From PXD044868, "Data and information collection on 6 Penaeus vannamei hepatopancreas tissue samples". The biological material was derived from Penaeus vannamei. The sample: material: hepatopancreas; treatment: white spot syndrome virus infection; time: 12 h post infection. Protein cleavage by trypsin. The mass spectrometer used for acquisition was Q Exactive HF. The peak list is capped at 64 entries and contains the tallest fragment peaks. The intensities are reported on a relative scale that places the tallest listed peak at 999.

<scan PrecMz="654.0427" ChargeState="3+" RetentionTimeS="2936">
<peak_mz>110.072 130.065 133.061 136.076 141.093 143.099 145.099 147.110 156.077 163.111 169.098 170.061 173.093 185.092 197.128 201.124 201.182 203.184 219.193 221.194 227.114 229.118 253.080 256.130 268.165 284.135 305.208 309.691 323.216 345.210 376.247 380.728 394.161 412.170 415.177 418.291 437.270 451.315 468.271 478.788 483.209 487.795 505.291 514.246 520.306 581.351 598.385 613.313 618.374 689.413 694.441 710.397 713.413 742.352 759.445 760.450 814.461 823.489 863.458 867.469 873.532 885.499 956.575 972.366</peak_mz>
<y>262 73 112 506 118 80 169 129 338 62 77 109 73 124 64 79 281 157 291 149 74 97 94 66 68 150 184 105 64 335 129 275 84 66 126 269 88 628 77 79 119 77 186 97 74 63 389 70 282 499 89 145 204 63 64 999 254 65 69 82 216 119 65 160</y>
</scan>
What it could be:
1. [iTRAQ8plex]-AELAAITTATDFK[iTRAQ8plex] [very high, 99%]
Mods: an iTRAQ 8-plex tag on the N-terminus and an iTRAQ 8-plex tag on K13
Monoisotopic mass: 1959.1138 Da
Mass error: -3.8 ppm
Matched intensity: 37%
Backbone bonds with an ion: 11 of 12
Annotation: b5+ 760.450 | y1+ 451.315 | b4+ 689.413 | y2+ 598.385 | b3+ 618.374 | y4+ 814.461 | b6+ 873.532 | y3+ 713.413 | b2+ 505.291 | b1+ 376.247 | y5+ 885.499 | b7-H2O+ 956.575 | y2-NH3+ 581.351